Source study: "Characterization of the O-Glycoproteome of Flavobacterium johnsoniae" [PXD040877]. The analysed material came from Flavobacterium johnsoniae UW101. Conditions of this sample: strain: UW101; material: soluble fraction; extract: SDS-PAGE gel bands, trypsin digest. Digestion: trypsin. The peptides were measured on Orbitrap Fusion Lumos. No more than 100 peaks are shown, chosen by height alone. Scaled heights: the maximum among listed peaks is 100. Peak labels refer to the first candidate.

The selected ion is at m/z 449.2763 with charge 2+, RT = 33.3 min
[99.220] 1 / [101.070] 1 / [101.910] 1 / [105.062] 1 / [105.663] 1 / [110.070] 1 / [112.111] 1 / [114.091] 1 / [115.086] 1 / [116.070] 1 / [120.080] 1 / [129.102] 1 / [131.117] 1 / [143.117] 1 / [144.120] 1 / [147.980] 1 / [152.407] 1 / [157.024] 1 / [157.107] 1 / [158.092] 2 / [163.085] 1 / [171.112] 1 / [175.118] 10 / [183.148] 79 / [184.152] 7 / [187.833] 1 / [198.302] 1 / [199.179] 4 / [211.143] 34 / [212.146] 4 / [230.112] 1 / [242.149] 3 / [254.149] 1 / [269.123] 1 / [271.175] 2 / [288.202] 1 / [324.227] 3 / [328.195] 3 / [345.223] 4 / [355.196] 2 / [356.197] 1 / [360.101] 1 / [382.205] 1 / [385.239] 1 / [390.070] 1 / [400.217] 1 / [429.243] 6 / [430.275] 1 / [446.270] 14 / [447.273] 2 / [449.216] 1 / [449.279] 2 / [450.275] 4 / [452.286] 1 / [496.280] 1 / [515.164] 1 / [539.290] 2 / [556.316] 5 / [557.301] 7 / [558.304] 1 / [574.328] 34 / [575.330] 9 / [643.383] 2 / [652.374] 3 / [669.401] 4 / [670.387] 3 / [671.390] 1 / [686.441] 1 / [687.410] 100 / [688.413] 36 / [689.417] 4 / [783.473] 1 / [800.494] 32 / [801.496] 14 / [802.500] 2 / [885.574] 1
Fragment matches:
ion	m/z
y1 +R	175.118
y2 +I	288.202
y3 +G	345.223
y4 +T	446.270
y5 +Q	574.328
y6 +I	687.410
y7 +I	800.494
b2 +PI	211.143
b3 +I	324.227
b4 +Q	452.286
y1-H2O	157.107
y1-NH3	158.092
y2-NH3	271.175
y3-NH3	328.195
y4-NH3	429.243
y5-H2O	556.316
y5-NH3	557.301
y6-H2O	669.401
y6-NH3	670.387
y7-NH3	783.473
a2	183.148
precursor²⁺	449.279
internal GI-CO	143.117
internal GI	171.112
internal QT	230.112
internal IQ	242.149
internal IQTG	400.217
imm. Q	101.070
a2+i	184.152
b2+i	212.146
y4+i	447.273
y5-NH3+i	558.304
y5+i	575.330
y6-NH3+i	671.390
y6+i	688.413
y6+2i	689.417
y7+i	801.496
y7+2i	802.500
ID: PIIQTGIR
How sure: 99%
Modifications: none | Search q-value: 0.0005 | Order taken from the database: none